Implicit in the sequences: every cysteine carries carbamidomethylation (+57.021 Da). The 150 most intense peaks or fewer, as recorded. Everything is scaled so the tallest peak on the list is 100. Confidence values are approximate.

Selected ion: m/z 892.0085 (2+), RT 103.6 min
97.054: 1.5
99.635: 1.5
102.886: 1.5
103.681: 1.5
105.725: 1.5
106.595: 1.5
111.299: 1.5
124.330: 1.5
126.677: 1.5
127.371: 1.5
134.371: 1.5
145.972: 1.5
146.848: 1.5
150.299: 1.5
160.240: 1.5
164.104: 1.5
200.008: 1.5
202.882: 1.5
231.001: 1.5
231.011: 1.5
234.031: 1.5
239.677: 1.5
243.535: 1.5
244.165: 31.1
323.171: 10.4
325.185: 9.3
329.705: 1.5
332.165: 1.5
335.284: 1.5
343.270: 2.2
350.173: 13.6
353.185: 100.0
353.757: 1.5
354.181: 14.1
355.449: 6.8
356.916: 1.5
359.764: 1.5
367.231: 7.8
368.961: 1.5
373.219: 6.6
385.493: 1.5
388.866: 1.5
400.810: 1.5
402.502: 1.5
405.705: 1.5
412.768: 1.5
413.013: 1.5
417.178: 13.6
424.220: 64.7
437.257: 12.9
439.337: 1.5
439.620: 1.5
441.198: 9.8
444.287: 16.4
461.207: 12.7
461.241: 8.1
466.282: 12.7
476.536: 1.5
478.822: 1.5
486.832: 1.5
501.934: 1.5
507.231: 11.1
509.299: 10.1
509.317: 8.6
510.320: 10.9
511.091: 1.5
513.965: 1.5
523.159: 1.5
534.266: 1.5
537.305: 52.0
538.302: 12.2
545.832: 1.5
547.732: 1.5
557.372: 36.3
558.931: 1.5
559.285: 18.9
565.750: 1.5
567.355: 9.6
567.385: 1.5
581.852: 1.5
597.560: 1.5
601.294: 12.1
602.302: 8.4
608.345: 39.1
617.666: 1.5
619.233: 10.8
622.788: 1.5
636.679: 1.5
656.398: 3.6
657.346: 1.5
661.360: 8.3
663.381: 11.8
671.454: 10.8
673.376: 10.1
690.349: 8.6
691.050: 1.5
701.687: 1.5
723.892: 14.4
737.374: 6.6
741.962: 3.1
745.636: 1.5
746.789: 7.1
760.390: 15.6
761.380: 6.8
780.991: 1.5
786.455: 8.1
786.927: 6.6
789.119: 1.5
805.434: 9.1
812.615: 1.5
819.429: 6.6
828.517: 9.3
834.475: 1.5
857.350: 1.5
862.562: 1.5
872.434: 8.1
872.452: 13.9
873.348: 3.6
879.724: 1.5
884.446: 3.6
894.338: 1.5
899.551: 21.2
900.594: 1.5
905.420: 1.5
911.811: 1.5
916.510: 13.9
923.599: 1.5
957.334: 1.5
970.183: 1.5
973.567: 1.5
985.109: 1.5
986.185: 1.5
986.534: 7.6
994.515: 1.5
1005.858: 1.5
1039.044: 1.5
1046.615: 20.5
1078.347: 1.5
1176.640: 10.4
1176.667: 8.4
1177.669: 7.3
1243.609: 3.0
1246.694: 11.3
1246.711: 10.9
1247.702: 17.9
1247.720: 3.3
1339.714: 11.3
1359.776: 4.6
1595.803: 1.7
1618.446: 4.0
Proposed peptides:
* [Glu->pyro-Glu]-EQLAIAEFASALLSIPK (confidence 75%)
Measured neutral mass: 1782.002 Da
Marked peaks: y2 = 244.165, a3 = 325.185, b3 = 353.185, b4 = 424.220, y4 = 444.287, int IAEF = 461.241, b5 = 537.305, y5 = 557.372, b6 = 608.345, b7 = 737.374, y8 = 828.517, b8 = 884.446, y9 = 899.551, y10 = 1046.615, y12 = 1246.711, y12 isotope = 1247.720, b13 = 1339.714, y13 = 1359.776

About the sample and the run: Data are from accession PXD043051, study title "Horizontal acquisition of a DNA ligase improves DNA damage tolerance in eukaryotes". organism=Adineta vaga. Conditions of this sample: material: whole animal soluble protein extract. Protease: trypsin. The instrument in this experiment was timsTOF Pro.